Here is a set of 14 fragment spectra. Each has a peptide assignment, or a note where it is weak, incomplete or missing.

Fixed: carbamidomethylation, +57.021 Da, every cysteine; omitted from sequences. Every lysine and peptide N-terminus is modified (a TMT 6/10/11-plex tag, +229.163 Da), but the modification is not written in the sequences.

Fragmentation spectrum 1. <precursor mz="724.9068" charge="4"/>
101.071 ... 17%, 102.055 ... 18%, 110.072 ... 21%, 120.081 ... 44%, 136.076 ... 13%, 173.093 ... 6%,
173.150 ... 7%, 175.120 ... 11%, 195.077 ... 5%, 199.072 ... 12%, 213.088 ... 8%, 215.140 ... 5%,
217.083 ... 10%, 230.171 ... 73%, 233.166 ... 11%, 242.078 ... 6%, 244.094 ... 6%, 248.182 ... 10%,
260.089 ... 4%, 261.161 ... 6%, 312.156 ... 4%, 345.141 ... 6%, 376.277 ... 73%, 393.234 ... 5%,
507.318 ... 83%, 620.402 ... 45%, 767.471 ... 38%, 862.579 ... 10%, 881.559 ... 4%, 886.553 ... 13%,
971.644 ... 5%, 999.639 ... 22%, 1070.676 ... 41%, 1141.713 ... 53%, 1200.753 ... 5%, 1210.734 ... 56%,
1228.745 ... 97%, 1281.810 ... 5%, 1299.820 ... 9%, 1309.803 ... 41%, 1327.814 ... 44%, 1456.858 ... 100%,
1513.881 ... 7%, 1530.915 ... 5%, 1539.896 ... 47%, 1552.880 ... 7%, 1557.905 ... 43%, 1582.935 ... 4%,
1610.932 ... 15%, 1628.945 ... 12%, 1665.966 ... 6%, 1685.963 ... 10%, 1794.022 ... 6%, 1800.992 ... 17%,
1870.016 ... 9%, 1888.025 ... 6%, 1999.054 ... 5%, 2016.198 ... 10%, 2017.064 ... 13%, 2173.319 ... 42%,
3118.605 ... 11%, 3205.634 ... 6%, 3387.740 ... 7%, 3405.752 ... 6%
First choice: KNGQLAASVETAGDSELFLMK [99%]
Formula: C119[13C]12H217N28[15N]3O39S
Mass error: -0.1 ppm
Intensity explained: 83%
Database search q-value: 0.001
Taxon: Homo sapiens
Interpreted peaks:
101.071  immonium Q
102.055  immonium E
120.081  immonium F
173.093  int. TA
199.072  int. SE-18
217.083  int. SE
230.171  tag ion
233.166  int. LF-28
242.078  int. GDS-18
244.094  int. AGD
260.089  int. GDS
261.161  int. LF
345.141  int. TAGD
376.277  y1
507.318  y2
620.402  y3
767.471  y4
886.553  b4
971.644  a5
999.639  b5
1070.676  b6
1141.713  b7
1200.753  a8
1210.734  b8-18
1228.745  b8
1299.820  a9
1309.803  b9-18
1327.814  b9
1456.858  b10
1539.896  b11-18
1557.905  b11
1610.932  b12-18
1628.945  b12
1685.963  b13
1800.992  b14
1870.016  b15-18
1888.025  b15
1999.054  b16-18
2017.064  b16

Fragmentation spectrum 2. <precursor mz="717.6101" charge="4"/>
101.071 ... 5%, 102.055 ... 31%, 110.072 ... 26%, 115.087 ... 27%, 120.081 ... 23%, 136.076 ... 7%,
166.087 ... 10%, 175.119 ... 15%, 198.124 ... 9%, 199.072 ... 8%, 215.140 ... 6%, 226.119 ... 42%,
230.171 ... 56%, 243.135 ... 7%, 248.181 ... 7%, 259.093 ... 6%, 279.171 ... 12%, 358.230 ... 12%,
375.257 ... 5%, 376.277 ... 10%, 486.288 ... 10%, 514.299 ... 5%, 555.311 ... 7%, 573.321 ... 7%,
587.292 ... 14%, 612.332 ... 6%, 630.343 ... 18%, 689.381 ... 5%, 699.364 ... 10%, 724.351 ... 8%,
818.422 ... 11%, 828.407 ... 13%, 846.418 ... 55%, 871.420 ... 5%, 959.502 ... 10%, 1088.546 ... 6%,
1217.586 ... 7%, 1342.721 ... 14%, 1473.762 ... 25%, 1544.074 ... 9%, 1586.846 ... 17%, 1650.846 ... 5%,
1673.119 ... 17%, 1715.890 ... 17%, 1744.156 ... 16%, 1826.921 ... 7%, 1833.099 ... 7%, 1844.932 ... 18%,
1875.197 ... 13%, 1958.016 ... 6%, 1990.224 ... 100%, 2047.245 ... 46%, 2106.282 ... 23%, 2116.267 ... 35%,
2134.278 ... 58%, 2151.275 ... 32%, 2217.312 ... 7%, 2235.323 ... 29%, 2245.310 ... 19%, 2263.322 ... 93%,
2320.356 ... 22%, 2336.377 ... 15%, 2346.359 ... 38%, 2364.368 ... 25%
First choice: QQSGSELEELMNKFHSM[Oxidation]NQR [75%]; alternatively QQSGSELEELM[Oxidation]NKFHSMNQR [15%]
Positional isomers that this scan does not fully resolve.
Taxon: Homo sapiens
Interpreted peaks (first sequence):
101.071  immonium Q
102.055  immonium E
110.072  immonium H
120.081  immonium F
175.119  y1
230.171  tag ion
358.230  b1
486.288  b2
555.311  b3-18
573.321  b3
587.292  y5-64
612.332  b4-18
630.343  b4
699.364  b5-18
724.351  y6-64
818.422  a6
828.407  b6-18
846.418  b6
871.420  y7-64
959.502  b7
1088.546  b8
1217.586  b9
1342.721  y9-64
1473.762  y10-64
1586.846  y11-64
1650.846  y11
1715.890  y12-64
1844.932  y13-64
1958.016  y14-64

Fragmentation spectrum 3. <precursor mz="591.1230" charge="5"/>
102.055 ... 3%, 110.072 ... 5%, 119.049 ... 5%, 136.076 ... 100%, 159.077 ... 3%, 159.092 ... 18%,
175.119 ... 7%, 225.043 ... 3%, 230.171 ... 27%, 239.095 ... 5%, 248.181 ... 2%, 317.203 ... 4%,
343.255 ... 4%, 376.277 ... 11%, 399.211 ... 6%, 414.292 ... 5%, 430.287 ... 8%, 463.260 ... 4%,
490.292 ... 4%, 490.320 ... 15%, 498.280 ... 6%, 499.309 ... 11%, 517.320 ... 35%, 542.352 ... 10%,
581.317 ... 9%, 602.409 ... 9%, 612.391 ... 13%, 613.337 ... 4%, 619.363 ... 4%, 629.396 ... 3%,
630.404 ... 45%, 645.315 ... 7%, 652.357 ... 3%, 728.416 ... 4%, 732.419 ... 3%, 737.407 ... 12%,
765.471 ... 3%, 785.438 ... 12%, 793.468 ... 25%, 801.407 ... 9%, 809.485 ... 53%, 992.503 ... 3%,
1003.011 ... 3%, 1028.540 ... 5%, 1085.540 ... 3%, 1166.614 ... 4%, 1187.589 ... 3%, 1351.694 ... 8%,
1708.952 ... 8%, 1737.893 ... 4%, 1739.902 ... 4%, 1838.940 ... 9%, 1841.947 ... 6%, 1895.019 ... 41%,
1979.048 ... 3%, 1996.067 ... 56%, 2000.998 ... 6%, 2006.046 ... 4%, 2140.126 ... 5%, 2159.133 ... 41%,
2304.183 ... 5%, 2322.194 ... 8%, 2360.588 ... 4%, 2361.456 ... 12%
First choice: SISLYYTGEKGQNQDYRGGK [99%]
Formula: C122[13C]12H210N31[15N]3O40
Mass error: +1.0 ppm
Intensity explained: 71%
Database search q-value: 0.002
Taxon: Homo sapiens
Interpreted peaks:
102.055  immonium E
136.076  immonium Y
159.077  int. TG
230.171  tag ion
317.203  b1
376.277  y1
430.287  b2
490.320  y3
499.309  b3-18
517.320  b3
602.409  a4
612.391  b4-18
613.337  y12^3
629.396  y4-17
630.404  b4
765.471  a5
793.468  b5
809.485  y5
1166.614  y8
1351.694  y10
1708.952  y11
1895.019  y13
1979.048  y14-17
1996.067  y14
2159.133  y15
2304.183  y16-18
2322.194  y16

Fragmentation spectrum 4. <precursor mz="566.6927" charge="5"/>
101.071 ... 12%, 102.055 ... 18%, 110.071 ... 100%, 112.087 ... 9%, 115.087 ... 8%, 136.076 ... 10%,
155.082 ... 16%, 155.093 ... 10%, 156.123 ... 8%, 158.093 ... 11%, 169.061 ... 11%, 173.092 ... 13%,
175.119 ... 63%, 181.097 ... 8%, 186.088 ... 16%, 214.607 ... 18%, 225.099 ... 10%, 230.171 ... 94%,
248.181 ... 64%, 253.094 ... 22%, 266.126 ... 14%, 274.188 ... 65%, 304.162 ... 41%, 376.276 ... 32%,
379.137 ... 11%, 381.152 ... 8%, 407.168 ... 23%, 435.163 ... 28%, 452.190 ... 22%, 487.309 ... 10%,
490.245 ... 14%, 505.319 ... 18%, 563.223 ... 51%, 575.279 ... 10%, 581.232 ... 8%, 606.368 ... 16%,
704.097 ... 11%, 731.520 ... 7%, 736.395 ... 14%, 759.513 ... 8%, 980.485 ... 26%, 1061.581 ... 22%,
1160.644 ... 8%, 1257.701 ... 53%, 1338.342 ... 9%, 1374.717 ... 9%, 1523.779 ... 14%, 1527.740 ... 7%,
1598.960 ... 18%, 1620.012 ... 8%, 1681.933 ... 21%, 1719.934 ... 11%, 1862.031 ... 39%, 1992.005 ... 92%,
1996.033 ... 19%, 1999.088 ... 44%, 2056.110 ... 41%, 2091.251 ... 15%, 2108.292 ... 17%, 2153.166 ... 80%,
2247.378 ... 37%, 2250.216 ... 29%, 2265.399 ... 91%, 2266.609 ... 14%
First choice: EADHQPPGHCTLPVKEAAEER [90%]
Formula: C115[13C]8H195N33[15N]2O39S
Mass error: -0.4 ppm
Intensity explained: 27%
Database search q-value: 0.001
Taxon: Homo sapiens
Interpreted peaks:
101.071  immonium Q
102.055  immonium E
110.071  immonium H
112.087  immonium R-17
158.093  y1-17
175.119  y1
230.171  tag ion
304.162  y2
575.279  y5
1061.581  y7
1160.644  y8
1257.701  y9

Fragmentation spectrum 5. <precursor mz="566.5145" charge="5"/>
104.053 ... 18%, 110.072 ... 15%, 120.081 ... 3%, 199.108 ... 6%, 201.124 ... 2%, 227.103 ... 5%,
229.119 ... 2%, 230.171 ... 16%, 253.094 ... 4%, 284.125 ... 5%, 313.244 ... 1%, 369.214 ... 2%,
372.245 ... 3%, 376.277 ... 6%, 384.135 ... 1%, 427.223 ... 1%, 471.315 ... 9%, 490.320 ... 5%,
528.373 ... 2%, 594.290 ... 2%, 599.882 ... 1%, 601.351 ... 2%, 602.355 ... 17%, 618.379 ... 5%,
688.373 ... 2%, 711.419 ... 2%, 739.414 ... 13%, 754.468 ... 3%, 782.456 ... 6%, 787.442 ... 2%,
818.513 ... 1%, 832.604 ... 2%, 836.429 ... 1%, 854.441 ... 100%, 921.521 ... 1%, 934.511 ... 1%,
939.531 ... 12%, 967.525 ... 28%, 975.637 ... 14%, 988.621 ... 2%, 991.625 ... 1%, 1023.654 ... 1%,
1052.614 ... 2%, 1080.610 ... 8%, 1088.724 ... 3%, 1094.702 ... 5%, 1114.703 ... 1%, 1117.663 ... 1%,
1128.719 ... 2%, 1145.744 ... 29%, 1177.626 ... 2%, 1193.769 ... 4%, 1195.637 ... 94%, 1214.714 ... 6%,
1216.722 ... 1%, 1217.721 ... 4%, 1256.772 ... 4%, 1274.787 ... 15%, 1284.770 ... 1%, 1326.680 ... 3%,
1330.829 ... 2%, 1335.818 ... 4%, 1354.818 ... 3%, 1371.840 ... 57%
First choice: AAVMHDILDMMPEGIKQNK [99%]
Formula: C115[13C]12H213N28[15N]3O34S3
Mass error: -0.2 ppm
Intensity explained: 90%
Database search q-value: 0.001
Taxon: Homo sapiens
Interpreted peaks:
104.053  immonium M
110.072  immonium H
199.108  int. PE-28
201.124  int. DI-28
227.103  int. PE
229.119  int. DI
230.171  tag ion
253.094  int. HD
284.125  int. PEG
372.245  b2
376.277  y1
384.135  int. MHD
471.315  b3
490.320  y2
528.373  int. GIK
601.351  y3-17
602.355  b4
618.379  y3
711.419  a5
739.414  b5
754.468  int. PEGIK
836.429  b6-18
854.441  b6
939.531  a7
967.525  b7
975.637  y4
1052.614  a8
1080.610  b8
1088.724  y5
1128.719  y6-17
1145.744  y6
1177.626  b9-18
1195.637  b9
1256.772  y7-18
1274.787  y7
1326.680  b10
1354.818  y8-17
1371.840  y8

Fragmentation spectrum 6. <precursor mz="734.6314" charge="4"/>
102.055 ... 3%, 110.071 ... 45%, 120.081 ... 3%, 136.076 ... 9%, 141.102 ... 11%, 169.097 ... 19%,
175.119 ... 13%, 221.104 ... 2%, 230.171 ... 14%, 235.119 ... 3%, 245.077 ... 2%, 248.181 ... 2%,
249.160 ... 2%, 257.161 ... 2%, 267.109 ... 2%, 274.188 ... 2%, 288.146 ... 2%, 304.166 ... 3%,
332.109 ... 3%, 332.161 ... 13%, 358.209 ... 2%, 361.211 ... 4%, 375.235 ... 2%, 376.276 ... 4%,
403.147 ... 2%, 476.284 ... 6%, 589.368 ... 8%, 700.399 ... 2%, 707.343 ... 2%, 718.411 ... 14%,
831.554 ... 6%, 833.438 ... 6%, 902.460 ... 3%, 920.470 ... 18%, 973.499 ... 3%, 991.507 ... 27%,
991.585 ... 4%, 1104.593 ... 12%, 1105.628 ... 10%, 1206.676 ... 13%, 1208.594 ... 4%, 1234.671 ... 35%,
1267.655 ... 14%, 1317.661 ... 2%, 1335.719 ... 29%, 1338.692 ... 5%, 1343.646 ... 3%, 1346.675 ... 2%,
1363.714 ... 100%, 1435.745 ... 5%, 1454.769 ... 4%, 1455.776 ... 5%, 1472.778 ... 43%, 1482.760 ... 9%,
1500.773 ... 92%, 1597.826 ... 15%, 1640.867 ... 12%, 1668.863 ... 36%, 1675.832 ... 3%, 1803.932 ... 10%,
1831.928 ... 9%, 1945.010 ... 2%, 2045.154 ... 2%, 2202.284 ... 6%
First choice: MLKCNEEHPAYLASDEITTVR [99%]
Formula: C121[13C]8H209N31[15N]2O40S2
Mass error: -0.7 ppm
Intensity explained: 93%
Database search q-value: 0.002
Taxon: Homo sapiens
Interpreted peaks:
102.055  immonium E
110.071  immonium H
136.076  immonium Y
141.102  int. PA-28
169.097  int. PA
175.119  y1
230.171  tag ion
235.119  int. HP
245.077  int. DE
257.161  y2-17
267.109  int. EH
274.188  y2
332.109  int. SDE
332.161  int. PAY
358.209  y3-17
361.211  b1
375.235  y3
403.147  int. ASDE
476.284  y4
589.368  y5
700.399  y6-18
718.411  y6
831.554  b3
833.438  y7
902.460  y8-18
920.470  y8
973.499  y9-18
991.507  y9
991.585  b4
1104.593  y10
1105.628  b5
1206.676  a6
1234.671  b6
1267.655  y11
1335.719  a7
1338.692  y12
1363.714  b7
1435.745  y13
1472.778  a8
1482.760  b8-18
1500.773  b8
1597.826  b9
1640.867  a10
1668.863  b10
1803.932  a11
1831.928  b11
1945.010  b12

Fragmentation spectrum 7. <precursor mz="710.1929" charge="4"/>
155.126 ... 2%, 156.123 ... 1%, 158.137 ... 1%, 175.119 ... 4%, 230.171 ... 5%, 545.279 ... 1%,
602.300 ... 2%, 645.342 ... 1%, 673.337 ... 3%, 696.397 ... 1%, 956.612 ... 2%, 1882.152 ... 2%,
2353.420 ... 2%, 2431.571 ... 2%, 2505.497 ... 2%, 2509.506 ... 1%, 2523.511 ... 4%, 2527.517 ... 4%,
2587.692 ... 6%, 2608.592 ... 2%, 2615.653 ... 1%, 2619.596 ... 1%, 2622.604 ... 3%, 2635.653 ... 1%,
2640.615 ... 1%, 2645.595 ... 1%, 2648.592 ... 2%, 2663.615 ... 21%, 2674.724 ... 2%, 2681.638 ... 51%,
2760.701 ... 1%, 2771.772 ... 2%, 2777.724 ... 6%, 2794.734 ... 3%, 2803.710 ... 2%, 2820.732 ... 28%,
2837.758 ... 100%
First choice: VRPEEKQQAKPVKVER [90%]
Formula: C115[13C]16H225N31[15N]4O33
Mass error: +0.1 ppm
Intensity explained: 42%
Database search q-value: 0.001
Taxon: Homo sapiens
Interpreted peaks:
175.119  y1
230.171  tag ion
956.612  y6
1882.152  b10
2353.420  y14
2509.506  y15
2837.758  parent

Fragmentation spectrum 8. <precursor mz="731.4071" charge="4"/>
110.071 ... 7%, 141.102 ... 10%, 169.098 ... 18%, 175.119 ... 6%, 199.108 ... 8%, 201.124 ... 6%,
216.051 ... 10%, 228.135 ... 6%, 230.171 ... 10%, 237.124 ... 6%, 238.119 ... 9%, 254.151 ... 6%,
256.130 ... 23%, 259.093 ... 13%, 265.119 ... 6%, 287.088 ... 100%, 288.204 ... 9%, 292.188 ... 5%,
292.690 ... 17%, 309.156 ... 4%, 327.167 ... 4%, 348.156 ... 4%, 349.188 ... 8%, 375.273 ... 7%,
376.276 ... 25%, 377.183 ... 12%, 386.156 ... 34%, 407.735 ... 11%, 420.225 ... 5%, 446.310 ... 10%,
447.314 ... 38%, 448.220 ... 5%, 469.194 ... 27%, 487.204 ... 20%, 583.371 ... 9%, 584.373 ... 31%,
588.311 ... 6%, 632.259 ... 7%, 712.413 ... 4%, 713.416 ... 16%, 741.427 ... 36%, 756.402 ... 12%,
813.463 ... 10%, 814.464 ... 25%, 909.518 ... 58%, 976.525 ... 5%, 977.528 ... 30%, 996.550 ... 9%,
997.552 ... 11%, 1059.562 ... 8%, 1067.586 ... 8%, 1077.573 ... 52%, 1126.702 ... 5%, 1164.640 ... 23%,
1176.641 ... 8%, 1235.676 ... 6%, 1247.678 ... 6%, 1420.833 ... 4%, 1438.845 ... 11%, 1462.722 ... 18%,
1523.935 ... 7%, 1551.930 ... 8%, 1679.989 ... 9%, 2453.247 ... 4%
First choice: STHLKTPASGLQTPTSTPAPGSATR [90%]
Formula: C120[13C]8H214N34[15N]2O41
Mass error: +0.6 ppm
Intensity explained: 10%
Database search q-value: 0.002
Taxon: Homo sapiens
Interpreted peaks:
110.071  immonium H
175.119  y1
230.171  tag ion
420.225  y9-18^2
588.311  y6
756.402  y8
1126.702  b6
1420.833  b10-18
1438.845  b10
1523.935  a11
1551.930  b11
1679.989  b12

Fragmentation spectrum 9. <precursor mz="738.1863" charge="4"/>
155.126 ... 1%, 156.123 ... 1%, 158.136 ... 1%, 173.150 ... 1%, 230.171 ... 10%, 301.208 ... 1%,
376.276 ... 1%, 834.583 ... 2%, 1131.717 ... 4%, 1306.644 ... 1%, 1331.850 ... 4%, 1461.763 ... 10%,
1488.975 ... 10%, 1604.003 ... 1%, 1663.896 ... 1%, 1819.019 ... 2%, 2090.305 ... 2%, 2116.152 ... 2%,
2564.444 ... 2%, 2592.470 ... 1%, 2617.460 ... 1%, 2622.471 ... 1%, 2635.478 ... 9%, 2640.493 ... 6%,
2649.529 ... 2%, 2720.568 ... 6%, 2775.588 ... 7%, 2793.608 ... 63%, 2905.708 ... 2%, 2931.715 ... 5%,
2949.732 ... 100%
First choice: ASSQQEKEDKPAETKK [90%]
Formula: C114[13C]20H226N27[15N]5O40
Mass error: +0.1 ppm
Intensity explained: 56%
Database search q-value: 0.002
Taxon: Homo sapiens
Interpreted peaks:
230.171  tag ion
301.208  b1
376.276  y1
834.583  y3
1131.717  y6
1461.763  b9
1488.975  y7
1604.003  y8
1819.019  b10
2090.305  y10
2116.152  b13
2649.529  y15
2949.732  parent

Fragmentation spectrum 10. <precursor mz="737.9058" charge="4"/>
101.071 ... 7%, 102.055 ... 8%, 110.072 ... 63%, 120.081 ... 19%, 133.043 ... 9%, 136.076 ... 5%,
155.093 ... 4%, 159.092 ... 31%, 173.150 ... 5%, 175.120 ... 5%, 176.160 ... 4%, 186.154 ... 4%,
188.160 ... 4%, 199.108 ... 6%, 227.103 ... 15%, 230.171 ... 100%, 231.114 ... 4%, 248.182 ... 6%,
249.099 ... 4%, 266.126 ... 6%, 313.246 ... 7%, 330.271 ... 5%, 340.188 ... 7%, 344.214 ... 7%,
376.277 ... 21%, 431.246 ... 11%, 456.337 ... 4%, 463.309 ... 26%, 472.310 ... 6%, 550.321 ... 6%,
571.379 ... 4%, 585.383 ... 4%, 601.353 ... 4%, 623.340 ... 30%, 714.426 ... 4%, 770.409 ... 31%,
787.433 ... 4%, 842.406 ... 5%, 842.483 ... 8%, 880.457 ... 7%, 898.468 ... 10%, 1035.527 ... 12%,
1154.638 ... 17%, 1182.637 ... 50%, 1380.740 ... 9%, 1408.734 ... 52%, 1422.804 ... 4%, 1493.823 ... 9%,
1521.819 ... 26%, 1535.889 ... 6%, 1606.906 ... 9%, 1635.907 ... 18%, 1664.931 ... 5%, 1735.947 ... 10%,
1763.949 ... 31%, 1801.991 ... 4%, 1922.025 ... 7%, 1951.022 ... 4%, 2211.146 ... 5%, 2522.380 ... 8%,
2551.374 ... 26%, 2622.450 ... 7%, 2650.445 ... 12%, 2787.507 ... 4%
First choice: LLEEQLQHEISNKM[Oxidation]EEFK [90%]
Formula: C122[13C]12H217N28[15N]3O40S
Mass error: +0.3 ppm
Intensity explained: 30%
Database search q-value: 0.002
Taxon: Homo sapiens
Interpreted peaks:
101.071  immonium Q
102.055  immonium E
110.072  immonium H
120.081  immonium F
230.171  tag ion
376.277  y1
456.337  b2
585.383  b3
714.426  b4
842.483  b5
1422.804  y8-64
1535.889  y9-64
1664.931  y10-64
1801.991  y11-64

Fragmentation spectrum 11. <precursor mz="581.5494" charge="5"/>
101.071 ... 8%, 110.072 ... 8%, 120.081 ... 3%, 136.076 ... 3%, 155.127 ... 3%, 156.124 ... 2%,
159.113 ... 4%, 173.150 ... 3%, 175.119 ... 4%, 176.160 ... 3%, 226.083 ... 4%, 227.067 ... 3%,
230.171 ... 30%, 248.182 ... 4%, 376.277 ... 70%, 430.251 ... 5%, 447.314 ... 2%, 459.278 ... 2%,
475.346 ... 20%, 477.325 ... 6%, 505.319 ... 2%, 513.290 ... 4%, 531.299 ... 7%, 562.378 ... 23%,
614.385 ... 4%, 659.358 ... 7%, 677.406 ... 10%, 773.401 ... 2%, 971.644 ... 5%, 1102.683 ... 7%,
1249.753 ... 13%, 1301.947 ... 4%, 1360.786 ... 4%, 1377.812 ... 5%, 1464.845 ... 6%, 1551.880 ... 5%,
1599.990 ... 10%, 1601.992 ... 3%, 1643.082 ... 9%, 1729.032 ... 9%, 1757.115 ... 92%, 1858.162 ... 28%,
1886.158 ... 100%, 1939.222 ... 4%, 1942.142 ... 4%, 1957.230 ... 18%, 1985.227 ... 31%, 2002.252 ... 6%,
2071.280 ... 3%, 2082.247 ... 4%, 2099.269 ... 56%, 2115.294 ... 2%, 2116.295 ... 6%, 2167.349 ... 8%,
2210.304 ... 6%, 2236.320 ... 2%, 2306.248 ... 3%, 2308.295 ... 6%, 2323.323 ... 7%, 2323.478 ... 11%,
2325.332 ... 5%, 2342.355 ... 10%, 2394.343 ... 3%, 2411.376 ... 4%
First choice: KKKPNEDEVNQDSVK [99%]
Formula: C113[13C]20H224N27[15N]5O38
Mass error: +0.1 ppm
Intensity explained: 70%
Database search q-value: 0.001
Taxon: Homo sapiens
Interpreted peaks:
101.071  immonium Q
230.171  tag ion
376.277  y1
475.346  y2
562.378  y3
677.406  y4
1301.947  b3
1757.115  b7
1858.162  a8
1886.158  b8
1957.230  a9
1985.227  b9
2071.280  a10
2082.247  b10-17
2099.269  b10
2210.304  b11-17
2325.332  b12-17
2342.355  b12
2411.376  b13-18

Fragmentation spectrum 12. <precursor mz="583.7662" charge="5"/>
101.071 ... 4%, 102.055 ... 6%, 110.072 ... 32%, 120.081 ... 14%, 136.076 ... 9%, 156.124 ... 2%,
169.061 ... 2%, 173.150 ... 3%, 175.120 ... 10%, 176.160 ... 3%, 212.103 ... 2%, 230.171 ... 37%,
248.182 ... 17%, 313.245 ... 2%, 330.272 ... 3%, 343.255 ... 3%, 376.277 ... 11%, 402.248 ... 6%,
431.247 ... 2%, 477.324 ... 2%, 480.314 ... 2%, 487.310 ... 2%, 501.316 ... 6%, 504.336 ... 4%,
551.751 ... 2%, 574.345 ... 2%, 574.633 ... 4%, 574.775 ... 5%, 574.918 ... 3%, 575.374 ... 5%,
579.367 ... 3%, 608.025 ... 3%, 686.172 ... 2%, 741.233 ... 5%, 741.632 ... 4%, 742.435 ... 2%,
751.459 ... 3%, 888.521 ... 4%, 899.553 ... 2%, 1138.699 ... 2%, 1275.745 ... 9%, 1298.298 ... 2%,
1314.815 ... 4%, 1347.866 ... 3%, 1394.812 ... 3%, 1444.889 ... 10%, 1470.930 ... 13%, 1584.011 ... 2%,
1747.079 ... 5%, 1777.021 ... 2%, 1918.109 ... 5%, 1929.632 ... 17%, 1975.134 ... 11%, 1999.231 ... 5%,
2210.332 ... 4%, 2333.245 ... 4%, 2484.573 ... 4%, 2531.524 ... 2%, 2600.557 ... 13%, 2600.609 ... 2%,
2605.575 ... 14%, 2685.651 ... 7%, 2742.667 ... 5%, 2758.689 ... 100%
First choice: SNPKLKDLYIRPNIAQK [99%]
Formula: C122[13C]16H232N30[15N]4O33
Mass error: +0.2 ppm
Intensity explained: 25%
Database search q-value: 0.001
Taxon: Homo sapiens
Interpreted peaks:
101.071  immonium Q
136.076  immonium Y
230.171  tag ion
376.277  y1
431.247  b2
487.310  y2-17
504.336  y2
575.374  y3
899.553  y6
1444.889  y10
1470.930  b7
1584.011  b8
1747.079  b9
1999.231  b11-17
2210.332  b13-17
2484.573  y15

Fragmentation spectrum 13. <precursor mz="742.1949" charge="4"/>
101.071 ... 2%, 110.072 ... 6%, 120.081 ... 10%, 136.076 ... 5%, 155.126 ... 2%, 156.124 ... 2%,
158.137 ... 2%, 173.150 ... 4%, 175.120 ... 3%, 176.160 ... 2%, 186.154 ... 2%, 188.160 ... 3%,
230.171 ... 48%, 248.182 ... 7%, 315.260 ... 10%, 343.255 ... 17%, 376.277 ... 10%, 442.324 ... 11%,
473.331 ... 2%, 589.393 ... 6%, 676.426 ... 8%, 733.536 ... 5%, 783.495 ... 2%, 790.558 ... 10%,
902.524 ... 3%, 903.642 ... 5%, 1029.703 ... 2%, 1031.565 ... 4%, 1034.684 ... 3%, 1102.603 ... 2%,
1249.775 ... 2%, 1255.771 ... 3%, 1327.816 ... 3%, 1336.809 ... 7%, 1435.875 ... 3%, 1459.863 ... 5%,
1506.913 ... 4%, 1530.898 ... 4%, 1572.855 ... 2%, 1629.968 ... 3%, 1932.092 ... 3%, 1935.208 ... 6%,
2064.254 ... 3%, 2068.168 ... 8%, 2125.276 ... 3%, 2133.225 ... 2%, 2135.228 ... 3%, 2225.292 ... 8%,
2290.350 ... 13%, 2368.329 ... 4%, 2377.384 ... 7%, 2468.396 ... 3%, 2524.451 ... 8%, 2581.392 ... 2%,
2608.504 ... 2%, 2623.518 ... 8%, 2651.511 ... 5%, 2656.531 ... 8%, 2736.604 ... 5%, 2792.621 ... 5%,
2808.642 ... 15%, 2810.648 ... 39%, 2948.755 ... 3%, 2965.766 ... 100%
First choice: IVFSPEEAKAVSSQMIGKK [99%]
Formula: C123[13C]16H233N27[15N]4O36S
Mass error: +0.4 ppm
Intensity explained: 66%
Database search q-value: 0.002
Taxon: Homo sapiens
Interpreted peaks:
101.071  immonium Q
120.081  immonium F
230.171  tag ion
315.260  a1
343.255  b1
376.277  y1
442.324  b2
589.393  b3
676.426  b4
733.536  y2
790.558  y3
902.524  b6
903.642  y4
1031.565  b7
1034.684  y5
1102.603  b8
1249.775  y7
1336.809  y8
1435.875  y9
1459.863  b9
1506.913  y10
1530.898  b10
1629.968  b11
1932.092  b14
1935.208  y12
2064.254  y13
2290.350  y15
2377.384  y16
2524.451  y17
2623.518  y18
2965.766  parent

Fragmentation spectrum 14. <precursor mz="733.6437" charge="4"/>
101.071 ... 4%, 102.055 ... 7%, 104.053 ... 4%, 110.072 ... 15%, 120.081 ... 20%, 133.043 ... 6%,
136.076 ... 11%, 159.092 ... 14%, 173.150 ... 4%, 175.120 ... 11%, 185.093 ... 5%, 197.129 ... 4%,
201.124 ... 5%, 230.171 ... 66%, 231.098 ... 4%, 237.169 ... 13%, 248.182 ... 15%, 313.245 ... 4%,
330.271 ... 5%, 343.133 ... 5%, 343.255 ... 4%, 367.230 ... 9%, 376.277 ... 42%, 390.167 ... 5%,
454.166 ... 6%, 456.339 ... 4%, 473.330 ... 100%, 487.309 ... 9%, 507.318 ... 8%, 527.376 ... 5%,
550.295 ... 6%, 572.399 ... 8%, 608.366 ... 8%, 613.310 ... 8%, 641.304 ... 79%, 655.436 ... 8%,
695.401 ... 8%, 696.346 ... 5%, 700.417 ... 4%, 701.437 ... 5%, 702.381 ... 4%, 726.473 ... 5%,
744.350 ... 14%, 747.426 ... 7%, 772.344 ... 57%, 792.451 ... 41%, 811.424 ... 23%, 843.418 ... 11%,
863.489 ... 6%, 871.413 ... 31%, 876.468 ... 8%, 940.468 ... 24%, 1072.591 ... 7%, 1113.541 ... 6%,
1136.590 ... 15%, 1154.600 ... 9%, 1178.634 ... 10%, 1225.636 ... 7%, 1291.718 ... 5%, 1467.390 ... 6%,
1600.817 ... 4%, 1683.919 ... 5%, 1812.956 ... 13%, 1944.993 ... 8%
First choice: HCNMVLENVKEMWTEVPK [99%]
Formula: C121[13C]12H214N29[15N]3O35S3
Mass error: +1.1 ppm
Intensity explained: 61%
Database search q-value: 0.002
Taxon: Homo sapiens
Interpreted peaks:
102.055  immonium E
104.053  immonium M
110.072  immonium H
133.043  immonium C(cam)
159.092  immonium W
197.129  int. VP
230.171  tag ion
231.098  int. TE
237.169  y2^2
367.230  b1
376.277  y1
473.330  y2
487.309  int. KE
572.399  y3
613.310  a3
641.304  b3
700.417  int. ENVK
701.437  y4
744.350  a4
772.344  b4
843.418  a5
871.413  b5
1113.541  b7
1683.919  b10
1812.956  b11

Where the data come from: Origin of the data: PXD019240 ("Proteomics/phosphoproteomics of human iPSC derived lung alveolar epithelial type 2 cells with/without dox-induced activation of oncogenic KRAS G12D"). The sample is from Homo sapiens. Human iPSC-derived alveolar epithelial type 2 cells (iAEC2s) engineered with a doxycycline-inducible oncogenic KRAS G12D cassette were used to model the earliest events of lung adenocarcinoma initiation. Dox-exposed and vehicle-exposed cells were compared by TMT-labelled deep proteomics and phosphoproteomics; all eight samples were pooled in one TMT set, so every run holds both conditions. Protein cleavage by trypsin. What were the spectra measured on? Q Exactive HF-X. The peak lists were processed by MaxQuant, which moves fragments of known charge to their 1+ m/z.